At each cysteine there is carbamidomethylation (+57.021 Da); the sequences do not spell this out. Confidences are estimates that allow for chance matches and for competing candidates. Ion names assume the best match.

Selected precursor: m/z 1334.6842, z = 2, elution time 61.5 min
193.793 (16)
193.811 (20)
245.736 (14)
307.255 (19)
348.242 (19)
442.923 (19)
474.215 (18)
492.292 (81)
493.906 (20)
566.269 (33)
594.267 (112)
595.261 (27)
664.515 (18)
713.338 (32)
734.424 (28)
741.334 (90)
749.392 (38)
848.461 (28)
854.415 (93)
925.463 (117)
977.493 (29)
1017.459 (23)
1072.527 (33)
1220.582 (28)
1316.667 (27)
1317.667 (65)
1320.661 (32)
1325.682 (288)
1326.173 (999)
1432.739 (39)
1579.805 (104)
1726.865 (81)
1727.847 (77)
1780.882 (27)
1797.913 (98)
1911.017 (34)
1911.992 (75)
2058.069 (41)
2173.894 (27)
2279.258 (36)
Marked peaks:
- y_4, 492.292
- y_6, 749.392
- y_7, 848.461
- y_8, 977.493
- y_12, 1432.739
- y_13, 1579.805
- y_14, 1726.865
- y_15, 1797.913
- y_17, 2058.069
- y_15-NH3, 1780.882
- b_5-NH3, 594.267
- b_6-NH3, 741.334
- b_7-NH3, 854.415
- b_8-NH3, 925.463
- b_9-NH3, 1072.527
- parent-H2O(2+), 1325.682
- parent-NH3(2+), 1326.173
Rank 1: QPFTHFLAFFLNEVEVQEGFLR
Est. probability: 0.90
Calculated mass: 2667.3486 Da
Error: +2.0 ppm
Bonds covered: 9 of 21
Source protein: Activating signal cointegrator 1 complex subunit 1 (ASCC1, Q8N9N2)
Location: 159-180
Precursor neutral mass: 2667.354 Da

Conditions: This one is from Homo sapiens. Protein digestion was performed with trypsin. The fragments were produced by HCD.